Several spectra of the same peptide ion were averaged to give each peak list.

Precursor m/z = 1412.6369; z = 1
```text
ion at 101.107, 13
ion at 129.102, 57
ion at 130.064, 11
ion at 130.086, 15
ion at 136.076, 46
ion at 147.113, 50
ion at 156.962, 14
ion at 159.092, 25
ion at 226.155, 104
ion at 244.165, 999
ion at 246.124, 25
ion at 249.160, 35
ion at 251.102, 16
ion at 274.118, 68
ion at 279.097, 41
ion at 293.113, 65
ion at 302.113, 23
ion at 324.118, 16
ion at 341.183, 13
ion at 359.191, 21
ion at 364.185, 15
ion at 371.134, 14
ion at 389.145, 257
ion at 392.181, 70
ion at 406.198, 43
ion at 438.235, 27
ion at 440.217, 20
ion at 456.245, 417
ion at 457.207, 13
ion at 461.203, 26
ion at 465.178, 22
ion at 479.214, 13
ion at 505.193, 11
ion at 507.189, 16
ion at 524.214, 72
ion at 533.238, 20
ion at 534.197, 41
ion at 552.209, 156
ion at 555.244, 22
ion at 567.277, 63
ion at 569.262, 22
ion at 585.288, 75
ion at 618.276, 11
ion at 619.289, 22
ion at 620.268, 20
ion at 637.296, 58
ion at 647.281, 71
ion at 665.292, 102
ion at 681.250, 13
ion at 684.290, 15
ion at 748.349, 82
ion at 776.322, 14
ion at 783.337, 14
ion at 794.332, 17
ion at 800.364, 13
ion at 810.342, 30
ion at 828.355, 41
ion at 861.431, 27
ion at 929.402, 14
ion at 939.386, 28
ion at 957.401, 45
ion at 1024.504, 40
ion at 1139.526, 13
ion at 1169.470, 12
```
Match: SWDYLYEPDPK 99%
Mods: none; Elemental formula: C67H89N13O21; Monoisotopic mass: 1411.6296 Da; Share of listed intensity explained: 90%; Source protein: ATP synthase gamma chain (atpG, P0ABA6); Protein's organism: Escherichia coli; Order taken from the database: S1-W2
Matched peaks: 101.107 [immonium K] | 129.102 [y1-H2O] | 136.076 [immonium Y] | 147.113 [y1] | 159.092 [immonium W] | 226.155 [y2-H2O] | 244.165 [y2] | 246.124 [a2] | 251.102 [int. DY-CO] | 274.118 [b2] | 279.097 [int. DY] | 293.113 [int. YE] | 302.113 [int. WD] | 341.183 [y3-H2O] | 359.191 [y3] | 389.145 [b3] | 392.181 [int. DYL] | 406.198 [int. LYE] | 438.235 [y4-H2O] | 440.217 [int. YLY] | 456.245 [y4] | 465.178 [int. WDY] | 505.193 [int. YEPD] | 524.214 [a4] | 552.209 [b4] | 555.244 [int. DYLY] | 567.277 [y5-H2O] | 569.262 [int. YLYE] | 585.288 [y5] | 637.296 [a5] | 647.281 [b5-H2O] | 665.292 [b5] | 748.349 [y6] | 800.364 [a6] | 810.342 [b6-H2O] | 828.355 [b6] | 861.431 [y7] | 929.402 [a7] | 939.386 [b7-H2O] | 957.401 [b7] | 1024.504 [y8] | 1139.526 [y9] | 1169.470 [b9]

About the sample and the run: Organism of origin: Escherichia coli. MS/MS fragmentation: HCD.